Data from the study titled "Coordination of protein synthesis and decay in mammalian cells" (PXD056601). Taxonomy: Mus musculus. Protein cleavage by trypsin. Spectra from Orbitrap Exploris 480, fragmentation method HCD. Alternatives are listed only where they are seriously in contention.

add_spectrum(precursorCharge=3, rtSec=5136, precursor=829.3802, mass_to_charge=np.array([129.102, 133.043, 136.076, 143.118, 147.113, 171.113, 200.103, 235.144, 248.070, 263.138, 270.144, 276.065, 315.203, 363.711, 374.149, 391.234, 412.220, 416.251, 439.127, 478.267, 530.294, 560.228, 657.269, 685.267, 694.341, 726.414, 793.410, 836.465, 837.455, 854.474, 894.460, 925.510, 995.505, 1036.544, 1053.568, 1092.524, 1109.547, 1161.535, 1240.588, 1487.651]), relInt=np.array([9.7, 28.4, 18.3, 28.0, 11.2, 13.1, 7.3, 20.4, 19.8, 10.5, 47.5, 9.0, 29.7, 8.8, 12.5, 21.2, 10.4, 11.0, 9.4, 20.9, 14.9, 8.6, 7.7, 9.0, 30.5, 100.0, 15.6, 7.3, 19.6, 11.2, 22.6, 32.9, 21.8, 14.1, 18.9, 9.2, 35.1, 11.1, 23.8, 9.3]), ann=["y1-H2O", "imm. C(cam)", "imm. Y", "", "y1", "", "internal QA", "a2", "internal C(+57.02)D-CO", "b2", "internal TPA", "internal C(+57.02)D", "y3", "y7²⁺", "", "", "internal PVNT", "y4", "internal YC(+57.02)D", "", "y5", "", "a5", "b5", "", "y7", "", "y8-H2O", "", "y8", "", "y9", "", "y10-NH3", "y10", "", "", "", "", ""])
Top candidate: VYC(+57.02)DFSTGETC(+57.02)IQAQPVNTPAK
Confidence in the match: high
Modifications: carbamidomethylation on C3 and carbamidomethylation on C11 | Elemental formula: C106H164N28O37S2 | Share of listed intensity explained: 61% | Bond coverage: 10 of 21 | Species: Mus musculus